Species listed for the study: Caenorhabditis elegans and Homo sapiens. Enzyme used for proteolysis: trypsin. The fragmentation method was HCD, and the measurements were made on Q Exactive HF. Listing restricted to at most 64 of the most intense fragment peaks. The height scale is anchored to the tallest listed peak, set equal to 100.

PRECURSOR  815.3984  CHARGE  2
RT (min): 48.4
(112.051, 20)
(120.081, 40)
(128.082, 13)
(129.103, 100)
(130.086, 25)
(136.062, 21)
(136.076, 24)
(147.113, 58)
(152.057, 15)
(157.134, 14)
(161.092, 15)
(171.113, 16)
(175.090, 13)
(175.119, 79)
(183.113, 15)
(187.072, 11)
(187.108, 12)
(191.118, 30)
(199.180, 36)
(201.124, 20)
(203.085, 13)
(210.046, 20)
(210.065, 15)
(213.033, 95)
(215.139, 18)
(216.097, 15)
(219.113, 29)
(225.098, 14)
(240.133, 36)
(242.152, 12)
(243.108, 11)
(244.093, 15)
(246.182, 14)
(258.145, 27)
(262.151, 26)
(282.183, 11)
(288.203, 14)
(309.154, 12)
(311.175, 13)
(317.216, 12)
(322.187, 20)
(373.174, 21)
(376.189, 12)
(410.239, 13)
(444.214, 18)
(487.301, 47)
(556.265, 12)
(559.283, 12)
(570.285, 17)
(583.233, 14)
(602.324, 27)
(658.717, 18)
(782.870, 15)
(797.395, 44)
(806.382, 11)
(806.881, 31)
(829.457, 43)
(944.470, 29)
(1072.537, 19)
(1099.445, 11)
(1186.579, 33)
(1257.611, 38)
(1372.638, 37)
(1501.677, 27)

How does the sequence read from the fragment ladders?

With a charge of 2+, the precursor at m/z 815.3984 amounts to 1628.782 Da as a neutral molecule.

y series, C-terminal end first, starting from the mass of water plus a proton (19.018):
y1 175.119: +156.101 = R
y2 288.203: +113.084 = L/I
y4 487.301: +199.098 = perhaps A + Q (order unknown)
y5 602.324: +115.023 = D
y7 829.457: +227.133 = perhaps A + R, or L/I + N, or Q + V (order unknown)
y8 944.470: +115.013 = D
y9 1072.537: +128.067 = Q
y10 1186.579: +114.042 = N
y11 1257.611: +71.032 = A
y12 1372.638: +115.027 = D
y13 1501.677: +129.039 = E
Spacing between the final y ion and MH+: 128.11 = K

Starting from a proton (1.007), the b series reads from the N-terminus:
b2 258.145: +257.138 = perhaps E + K, or R + T (order unknown)
b3 373.174: +115.029 = D
b4 444.214: +71.040 = A

So far the sequence reads KEDANQD<gap 227.133>D<gap 199.098>LR, with masses in place of the unread parts. I and L are not distinguished.

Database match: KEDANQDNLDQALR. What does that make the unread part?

The gap of 227.133 is NL, calculated 227.127.
The gap of 199.098 is QA, calculated 199.096.
Whole peptide: calculated 1628.775 Da, measured 1628.782.

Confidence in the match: 99%
Marked peaks: 175.119 (y1) | 240.133 (b2-H2O) | 258.145 (b2) | 288.203 (y2) | 373.174 (b3) | 444.214 (b4) | 487.301 (y4) | 602.324 (y5) | 806.382 (p-H2O²⁺) | 806.881 (p-NH3²⁺) | 829.457 (y7) | 944.470 (y8) | 1072.537 (y9) | 1186.579 (y10) | 1257.611 (y11) | 1372.638 (y12) | 1501.677 (y13)